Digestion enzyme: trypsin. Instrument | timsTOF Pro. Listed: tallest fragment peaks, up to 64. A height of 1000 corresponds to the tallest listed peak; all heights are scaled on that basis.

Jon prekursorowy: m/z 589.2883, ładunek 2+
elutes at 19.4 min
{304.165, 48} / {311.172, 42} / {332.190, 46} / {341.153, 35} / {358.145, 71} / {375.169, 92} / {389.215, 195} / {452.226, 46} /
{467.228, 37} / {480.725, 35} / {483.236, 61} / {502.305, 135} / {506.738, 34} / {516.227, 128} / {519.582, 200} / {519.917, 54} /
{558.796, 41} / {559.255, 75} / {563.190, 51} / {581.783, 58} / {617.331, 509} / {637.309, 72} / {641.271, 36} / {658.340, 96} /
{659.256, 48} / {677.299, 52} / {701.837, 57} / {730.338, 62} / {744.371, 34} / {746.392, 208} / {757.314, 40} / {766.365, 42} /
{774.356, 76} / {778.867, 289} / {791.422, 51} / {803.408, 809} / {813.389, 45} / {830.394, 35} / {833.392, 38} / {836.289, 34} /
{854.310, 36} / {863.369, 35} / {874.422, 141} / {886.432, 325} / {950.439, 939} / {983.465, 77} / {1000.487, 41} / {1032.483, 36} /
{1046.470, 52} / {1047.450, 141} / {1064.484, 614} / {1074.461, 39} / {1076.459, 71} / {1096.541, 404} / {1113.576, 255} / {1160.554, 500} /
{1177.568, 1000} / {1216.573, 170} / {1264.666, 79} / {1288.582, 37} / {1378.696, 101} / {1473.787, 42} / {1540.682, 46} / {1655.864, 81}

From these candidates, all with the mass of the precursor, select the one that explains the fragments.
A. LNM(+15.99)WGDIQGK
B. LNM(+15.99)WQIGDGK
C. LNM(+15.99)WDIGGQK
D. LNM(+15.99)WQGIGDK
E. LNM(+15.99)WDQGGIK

C, which is LNM(+15.99)WDIGGQK. The number of matched b and y ions is 6 for A, 5 for B, 8 for C, 5 for D and 6 for E.

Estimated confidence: 0.99
Ion assignments: b3-CH4SO+ (311.17) | y3+ (332.19) | b3-NH3+ (358.15) | b3+ (375.17) | y4+ (389.22) | y5+ (502.31) | int(NM(+15.99)WD) (563.19) | y6+ (617.33) | b5-NH3+ (659.26) | y7+ (803.41) | y8+ (950.44) | y9-CH4SO+ (1000.49) | y9-H2O+ (1046.47) | y9-NH3+ (1047.45) | y9+ (1064.48) | prec+ (1177.57)